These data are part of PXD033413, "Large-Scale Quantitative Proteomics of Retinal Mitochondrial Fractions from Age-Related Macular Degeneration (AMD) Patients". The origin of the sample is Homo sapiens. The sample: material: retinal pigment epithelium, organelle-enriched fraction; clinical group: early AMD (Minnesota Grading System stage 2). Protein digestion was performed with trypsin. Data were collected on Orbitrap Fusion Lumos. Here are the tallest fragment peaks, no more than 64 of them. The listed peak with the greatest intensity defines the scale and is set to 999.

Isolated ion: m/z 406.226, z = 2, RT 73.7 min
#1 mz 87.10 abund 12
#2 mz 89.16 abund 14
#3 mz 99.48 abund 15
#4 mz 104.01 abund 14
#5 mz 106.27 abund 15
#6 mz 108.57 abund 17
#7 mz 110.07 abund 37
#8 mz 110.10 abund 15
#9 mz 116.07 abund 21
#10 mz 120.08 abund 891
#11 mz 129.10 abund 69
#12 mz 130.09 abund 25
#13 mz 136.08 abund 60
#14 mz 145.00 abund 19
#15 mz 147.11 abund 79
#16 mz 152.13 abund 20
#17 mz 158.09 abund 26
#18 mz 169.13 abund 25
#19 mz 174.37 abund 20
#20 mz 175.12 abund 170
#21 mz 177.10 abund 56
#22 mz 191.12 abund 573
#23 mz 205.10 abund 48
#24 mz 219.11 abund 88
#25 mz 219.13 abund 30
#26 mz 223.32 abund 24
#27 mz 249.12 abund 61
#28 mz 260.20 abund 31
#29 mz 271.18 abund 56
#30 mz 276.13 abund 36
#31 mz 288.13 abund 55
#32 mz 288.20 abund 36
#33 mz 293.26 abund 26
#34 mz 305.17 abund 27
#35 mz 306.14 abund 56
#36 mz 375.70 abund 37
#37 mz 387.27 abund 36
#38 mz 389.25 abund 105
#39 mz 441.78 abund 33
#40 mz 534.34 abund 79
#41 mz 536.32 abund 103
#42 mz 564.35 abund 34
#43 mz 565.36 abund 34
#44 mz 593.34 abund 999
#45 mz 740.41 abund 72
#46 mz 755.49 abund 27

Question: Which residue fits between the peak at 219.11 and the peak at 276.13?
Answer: Between the peaks lies a gap of 57.02, matching glycine (G), for which the residue mass is 57.02.

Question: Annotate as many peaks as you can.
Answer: 175.12 y1; 288.20 y2; 389.25 y3; 536.32 y4; 593.34 y5; 740.41 y6; 219.11 b2; 276.13 b3; 158.09 y1-NH3; 271.18 y2-NH3; 191.12 a2; 177.10 internal-FG-CO; 205.10 internal-FG; 249.12 internal-FT; 288.13 internal-GFT-H2O; 306.14 internal-GFT; 120.08 immonium F

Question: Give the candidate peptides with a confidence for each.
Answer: AFGFTLR
Assignment confidence: very strong, 99%
Other contenders: none